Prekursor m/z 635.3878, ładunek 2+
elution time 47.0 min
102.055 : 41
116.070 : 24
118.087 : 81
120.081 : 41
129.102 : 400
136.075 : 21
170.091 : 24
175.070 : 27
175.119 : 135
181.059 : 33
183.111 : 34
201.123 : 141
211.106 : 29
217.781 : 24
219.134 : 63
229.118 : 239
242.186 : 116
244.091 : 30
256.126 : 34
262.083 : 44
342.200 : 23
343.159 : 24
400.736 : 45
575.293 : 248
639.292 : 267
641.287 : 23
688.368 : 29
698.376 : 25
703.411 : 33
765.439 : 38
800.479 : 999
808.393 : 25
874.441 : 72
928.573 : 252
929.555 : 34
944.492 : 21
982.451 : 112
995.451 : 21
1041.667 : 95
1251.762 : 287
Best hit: EVIKPWITKR (prob. 0.99)
Mods: none | Mass error: +0.4 ppm | Intensity explained: 50% | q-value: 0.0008 | Source protein: Serine/arginine repetitive matrix protein 1 (SRRM1, Q8IYB3)
Matched peaks: y(1) 175.12, y(5) 703.41, y(6) 800.48, y(6)(2+) 400.74, y(7) 928.57, y(8) 1041.67, b(2) 229.12, b(3) 342.20, b(2)-H2O 211.11, a(1) 102.06, a(2) 201.12, int IK 242.19

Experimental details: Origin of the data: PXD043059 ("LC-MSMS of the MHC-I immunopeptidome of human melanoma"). Taxon: Homo sapiens. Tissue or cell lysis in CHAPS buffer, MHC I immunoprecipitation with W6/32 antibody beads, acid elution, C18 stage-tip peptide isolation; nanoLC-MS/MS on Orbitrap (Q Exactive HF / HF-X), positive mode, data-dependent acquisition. Measurement was carried out with no protease digestion.